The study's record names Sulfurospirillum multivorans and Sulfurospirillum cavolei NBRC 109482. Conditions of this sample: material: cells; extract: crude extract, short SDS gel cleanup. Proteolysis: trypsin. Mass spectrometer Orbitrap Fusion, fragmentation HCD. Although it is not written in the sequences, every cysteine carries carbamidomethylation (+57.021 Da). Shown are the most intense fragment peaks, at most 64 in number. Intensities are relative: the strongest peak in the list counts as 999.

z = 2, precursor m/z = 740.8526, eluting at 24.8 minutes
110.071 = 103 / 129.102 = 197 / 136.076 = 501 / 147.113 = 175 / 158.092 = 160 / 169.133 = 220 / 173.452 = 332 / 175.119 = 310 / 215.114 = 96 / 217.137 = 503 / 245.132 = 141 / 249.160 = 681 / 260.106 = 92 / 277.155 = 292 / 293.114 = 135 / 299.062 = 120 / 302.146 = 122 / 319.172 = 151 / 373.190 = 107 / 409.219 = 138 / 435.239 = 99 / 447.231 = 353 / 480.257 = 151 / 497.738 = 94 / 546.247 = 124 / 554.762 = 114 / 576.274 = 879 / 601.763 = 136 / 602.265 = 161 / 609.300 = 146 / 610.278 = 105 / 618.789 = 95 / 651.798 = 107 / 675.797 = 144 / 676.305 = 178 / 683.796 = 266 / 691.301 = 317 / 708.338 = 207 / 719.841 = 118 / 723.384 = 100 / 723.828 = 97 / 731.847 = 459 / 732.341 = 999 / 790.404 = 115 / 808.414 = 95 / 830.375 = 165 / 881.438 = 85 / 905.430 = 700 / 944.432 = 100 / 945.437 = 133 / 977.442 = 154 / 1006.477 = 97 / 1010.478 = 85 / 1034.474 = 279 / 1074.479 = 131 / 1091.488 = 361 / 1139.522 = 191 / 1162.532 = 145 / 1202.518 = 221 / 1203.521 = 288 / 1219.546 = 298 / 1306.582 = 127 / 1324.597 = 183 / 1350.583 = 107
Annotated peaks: 175.119: y1, 319.172: y3, 447.231: y4, 576.274: y5, 691.301: y6, 497.738: y8^2+, 554.762: y9^2+, 618.789: y10^2+, 245.132: b2, 373.190: b3, 790.404: b6, 905.430: b7, 1034.474: b8, 1162.532: b9, 1306.582: b11, 158.092: y1-NH3, 215.114: y2-NH3, 302.146: y3-NH3, 830.375: y7-NH3, 977.442: y8-NH3, 1091.488: y9-NH3, 546.247: y9-NH3^2+, 1219.546: y10-NH3, 610.278: y10-NH3^2+, 1350.583: y11-NH3, 675.797: y11-NH3^2+, 217.137: a2, 1006.477: a8, 731.847: precursor-H2O^2+, 732.341: precursor-NH3^2+, 260.106: MQ internal, 676.305: y11-NH3^2+ isotope
ID: IMQNFRDEQSGR
Probability correct: 99%
Monoisotopic mass: 1479.6889 Da
Error: +1.2 ppm
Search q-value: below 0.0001
Protein match: Periplasmic protein (SMUL_0217, A0AA86AJ60)
Residues: 100-111
Neutral mass: 1479.691 Da
Order not shown by the fragments: I1-M2, F5-R6, S10-G11